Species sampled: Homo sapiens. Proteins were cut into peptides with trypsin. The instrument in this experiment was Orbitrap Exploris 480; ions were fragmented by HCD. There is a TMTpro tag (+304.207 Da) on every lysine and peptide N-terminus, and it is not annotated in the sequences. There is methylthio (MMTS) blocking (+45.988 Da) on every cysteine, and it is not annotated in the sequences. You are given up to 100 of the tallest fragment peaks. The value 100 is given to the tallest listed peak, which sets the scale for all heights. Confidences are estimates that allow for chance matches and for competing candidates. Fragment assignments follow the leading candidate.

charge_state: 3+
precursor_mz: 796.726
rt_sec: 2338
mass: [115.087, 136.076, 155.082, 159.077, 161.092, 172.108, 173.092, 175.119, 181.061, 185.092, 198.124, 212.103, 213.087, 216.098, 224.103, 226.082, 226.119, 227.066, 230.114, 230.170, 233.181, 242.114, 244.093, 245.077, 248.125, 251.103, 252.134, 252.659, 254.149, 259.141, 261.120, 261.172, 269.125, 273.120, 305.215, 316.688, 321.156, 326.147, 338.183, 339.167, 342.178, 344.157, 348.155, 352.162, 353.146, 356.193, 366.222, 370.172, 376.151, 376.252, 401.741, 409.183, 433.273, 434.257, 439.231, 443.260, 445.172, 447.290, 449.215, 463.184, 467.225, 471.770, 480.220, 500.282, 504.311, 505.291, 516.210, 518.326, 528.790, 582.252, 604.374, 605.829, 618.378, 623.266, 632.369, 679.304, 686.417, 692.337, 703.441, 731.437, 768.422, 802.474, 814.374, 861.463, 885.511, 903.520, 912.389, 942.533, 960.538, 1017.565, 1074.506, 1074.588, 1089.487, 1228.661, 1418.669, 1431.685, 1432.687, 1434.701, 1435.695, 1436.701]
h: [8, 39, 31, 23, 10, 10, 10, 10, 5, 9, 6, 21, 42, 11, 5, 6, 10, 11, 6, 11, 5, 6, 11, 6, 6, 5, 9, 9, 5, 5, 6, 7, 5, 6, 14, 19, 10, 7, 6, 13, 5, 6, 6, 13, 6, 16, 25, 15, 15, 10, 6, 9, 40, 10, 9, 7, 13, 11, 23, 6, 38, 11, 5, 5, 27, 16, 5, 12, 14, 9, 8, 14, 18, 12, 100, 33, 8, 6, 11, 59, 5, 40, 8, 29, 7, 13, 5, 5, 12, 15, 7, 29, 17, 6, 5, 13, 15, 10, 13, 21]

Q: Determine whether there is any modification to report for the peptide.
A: No, none.

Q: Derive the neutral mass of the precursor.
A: Neutral mass = 3 × (m/z − 1.00728) = 2387.156 Da.

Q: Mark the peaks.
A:
  161.09 y2
  248.13 y3
  623.27 y6
  1089.49 y11
  433.27 b1
  504.31 b2
  632.37 b3
  731.44 b4
  802.47 b5
  903.52 b6
  960.54 b7
  1017.57 b8
  1074.59 b9
  1228.66 b11
  230.11 y3-H2O
  885.51 b6-H2O
  942.53 b7-H2O
  604.37 a3
  703.44 a4
  212.10 int GGP
  216.10 int TGG
  224.10 int PGS-H2O
  226.12 int PGA
  242.11 int PGS
  252.13 int PPG
  269.13 int GGGP
  273.12 int GSQ
  339.17 int PPGS
  370.17 int PGSQ
  376.15 int PDY
  463.18 int PDYS
  467.23 int PPGSQ
  582.25 int PGSQPD
  136.08 Imm-Y
  305.22 tag ion

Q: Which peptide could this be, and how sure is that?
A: QAQVATGGGPGAPPGSQPDYSAA
Probability: 99%
Also possible: none

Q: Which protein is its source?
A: Far upstream element-binding protein 2 (KHSRP, Q92945), residues 655 to 677.